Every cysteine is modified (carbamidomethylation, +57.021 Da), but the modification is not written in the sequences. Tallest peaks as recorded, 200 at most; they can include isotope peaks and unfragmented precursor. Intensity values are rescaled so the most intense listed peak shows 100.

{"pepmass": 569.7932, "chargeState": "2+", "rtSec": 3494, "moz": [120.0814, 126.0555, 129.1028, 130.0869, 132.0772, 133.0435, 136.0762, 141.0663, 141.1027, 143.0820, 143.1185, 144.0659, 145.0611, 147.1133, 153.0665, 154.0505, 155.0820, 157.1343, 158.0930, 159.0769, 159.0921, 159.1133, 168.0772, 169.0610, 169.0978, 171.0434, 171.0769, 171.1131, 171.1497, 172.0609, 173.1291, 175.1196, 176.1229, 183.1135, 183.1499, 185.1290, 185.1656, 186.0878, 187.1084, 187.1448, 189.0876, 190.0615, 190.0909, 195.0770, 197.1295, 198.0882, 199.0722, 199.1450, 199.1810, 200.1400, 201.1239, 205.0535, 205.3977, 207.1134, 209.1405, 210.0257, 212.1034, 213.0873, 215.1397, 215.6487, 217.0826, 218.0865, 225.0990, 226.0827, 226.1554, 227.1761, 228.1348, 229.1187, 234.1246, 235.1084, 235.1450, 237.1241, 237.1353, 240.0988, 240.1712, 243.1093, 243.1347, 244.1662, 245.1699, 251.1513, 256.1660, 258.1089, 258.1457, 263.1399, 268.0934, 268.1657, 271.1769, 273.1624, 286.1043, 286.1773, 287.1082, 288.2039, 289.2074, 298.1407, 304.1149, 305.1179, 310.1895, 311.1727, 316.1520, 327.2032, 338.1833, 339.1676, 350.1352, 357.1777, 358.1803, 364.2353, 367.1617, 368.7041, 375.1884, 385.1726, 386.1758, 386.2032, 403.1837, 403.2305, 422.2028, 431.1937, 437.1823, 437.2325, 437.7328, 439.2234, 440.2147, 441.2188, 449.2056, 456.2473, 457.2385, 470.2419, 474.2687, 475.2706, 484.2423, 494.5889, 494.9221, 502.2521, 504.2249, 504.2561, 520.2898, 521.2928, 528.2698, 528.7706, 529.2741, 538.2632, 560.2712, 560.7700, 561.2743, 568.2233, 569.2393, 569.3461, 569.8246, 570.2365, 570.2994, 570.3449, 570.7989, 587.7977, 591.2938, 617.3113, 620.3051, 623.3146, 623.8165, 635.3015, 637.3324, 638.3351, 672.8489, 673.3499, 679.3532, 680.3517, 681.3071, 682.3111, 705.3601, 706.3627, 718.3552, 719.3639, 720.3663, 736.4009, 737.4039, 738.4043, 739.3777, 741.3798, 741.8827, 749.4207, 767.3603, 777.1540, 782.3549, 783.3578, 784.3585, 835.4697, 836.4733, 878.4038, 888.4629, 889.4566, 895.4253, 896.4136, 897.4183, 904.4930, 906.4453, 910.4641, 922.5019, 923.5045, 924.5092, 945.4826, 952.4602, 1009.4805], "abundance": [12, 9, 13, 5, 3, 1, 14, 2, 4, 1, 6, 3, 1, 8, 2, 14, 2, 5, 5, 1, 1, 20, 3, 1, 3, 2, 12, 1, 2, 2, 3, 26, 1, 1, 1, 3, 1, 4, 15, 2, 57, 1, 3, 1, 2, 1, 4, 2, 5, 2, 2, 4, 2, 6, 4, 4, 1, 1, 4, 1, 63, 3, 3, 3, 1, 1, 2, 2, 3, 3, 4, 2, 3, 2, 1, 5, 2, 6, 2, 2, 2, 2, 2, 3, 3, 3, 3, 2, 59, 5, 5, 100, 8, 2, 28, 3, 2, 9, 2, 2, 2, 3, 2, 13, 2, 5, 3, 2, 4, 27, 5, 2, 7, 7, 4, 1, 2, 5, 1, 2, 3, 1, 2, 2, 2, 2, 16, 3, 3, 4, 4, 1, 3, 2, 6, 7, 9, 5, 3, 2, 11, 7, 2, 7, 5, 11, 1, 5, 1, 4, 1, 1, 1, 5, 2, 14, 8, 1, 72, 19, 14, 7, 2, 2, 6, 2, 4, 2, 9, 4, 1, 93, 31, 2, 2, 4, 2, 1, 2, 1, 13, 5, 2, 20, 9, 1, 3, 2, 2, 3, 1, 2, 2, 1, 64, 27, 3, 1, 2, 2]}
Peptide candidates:
  SESVVYADIR (prob. 0.99)
Monoisotopic mass: 1137.5666 Da | Protein: Myelin protein zero-like protein 1 (MPZL1, O95297) | Residues: 258-267 | Taxon: Homo sapiens | Precursor neutral mass: 1137.572 Da
Ions assigned:
mz,ion
136.08,immonium Y
158.09,y1-17
159.11,internal SV-28
169.10,internal SV-18
171.15,internal VV-28
175.12,y1
176.12,y1 iso1
187.11,internal SV
189.09,a2
190.09,a2 iso1
199.07,b2-18
199.15,internal VV
201.12,internal DI-28
207.11,internal YA-28
217.08,b2
218.09,b2 iso1
229.12,internal DI
235.11,internal YA
235.15,internal VY-28
263.14,internal VY
268.17,internal SVV-18
271.18,y2-17
286.10,b3-18
286.18,internal SVV
287.11,b3-18 iso1
288.20,y2
289.21,y2 iso1
298.14,internal ESV-18
304.11,b3
305.12,b3 iso1
316.15,internal ESV
350.14,internal YAD
368.70,y6(2+)
375.19,a4
385.17,b4-18
386.18,b4-18 iso1
386.20,y3-17
403.18,b4
403.23,y3
449.21,internal VYAD
457.24,y4-17
474.27,y4
475.27,y4 iso1
484.24,b5-18
502.25,b5
620.31,y5-17
637.33,y5
638.34,y5 iso1
736.40,y6
737.40,y6 iso1
738.40,y6 iso2
835.47,y7
836.47,y7 iso1
904.49,y8-18
922.50,y8
923.50,y8 iso1
924.51,y8 iso2

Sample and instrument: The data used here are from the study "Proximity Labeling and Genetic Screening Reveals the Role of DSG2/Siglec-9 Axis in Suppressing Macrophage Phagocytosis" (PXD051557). The sample material stems from Homo sapiens. Conditions of this sample: strain: A375 melanoma cell line; material: cells; extract: streptavidin enrichment of biotinylated proteins. The protease used was trypsin. Data were collected with HCD fragmentation on Q Exactive.